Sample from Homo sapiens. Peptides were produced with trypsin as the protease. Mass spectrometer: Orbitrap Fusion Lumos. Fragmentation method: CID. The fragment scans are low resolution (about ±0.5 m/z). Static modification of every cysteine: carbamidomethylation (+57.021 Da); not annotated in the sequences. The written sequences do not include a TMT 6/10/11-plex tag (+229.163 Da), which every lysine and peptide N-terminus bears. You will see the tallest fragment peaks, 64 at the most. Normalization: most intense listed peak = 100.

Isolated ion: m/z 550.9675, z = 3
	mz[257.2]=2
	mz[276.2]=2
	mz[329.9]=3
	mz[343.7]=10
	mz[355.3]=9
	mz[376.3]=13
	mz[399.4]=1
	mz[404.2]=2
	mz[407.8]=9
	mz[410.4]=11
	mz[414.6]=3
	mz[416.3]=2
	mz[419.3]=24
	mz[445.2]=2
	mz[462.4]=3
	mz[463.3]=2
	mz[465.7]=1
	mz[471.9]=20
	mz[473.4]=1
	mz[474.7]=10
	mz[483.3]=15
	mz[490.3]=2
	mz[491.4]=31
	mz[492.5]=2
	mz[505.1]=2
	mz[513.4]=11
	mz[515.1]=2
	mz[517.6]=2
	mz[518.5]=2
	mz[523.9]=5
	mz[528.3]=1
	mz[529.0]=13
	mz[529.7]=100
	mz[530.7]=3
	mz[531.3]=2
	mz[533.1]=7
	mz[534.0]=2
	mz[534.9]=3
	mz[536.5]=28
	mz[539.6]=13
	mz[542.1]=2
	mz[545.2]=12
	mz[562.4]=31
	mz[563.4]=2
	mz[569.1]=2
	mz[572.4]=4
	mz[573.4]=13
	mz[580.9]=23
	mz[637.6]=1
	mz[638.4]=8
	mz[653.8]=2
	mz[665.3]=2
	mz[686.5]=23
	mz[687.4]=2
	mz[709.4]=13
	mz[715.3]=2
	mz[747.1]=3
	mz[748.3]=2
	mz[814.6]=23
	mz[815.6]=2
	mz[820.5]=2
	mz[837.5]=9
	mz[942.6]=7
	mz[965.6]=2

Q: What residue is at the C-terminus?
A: That is lysine (K).

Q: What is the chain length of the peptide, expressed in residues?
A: A total of 10 residues.

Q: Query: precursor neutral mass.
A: M = (m/z − 1.00728) × 3 = 1649.881 Da.

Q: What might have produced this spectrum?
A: {"SQQIQQM(+15.99)ADK": "99%"}

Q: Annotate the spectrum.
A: 343.7 b4(2+), 355.3 y4(2+), 376.3 y1, 407.8 b5(2+), 410.4 y5-H2O(2+), 419.3 y5(2+), 445.2 b2, 471.9 b6(2+), 483.3 y6(2+), 491.4 y2, 492.5 y2 M+1, 536.5 b7-H2O(2+), 562.4 y3, 563.4 y3 M+1, 573.4 b3, 580.9 b8(2+), 638.4 b9(2+), 686.5 b4, 687.4 b4 M+1, 709.4 y4, 814.6 b5, 815.6 b5 M+1, 820.5 y5-NH3, 837.5 y5, 942.6 b6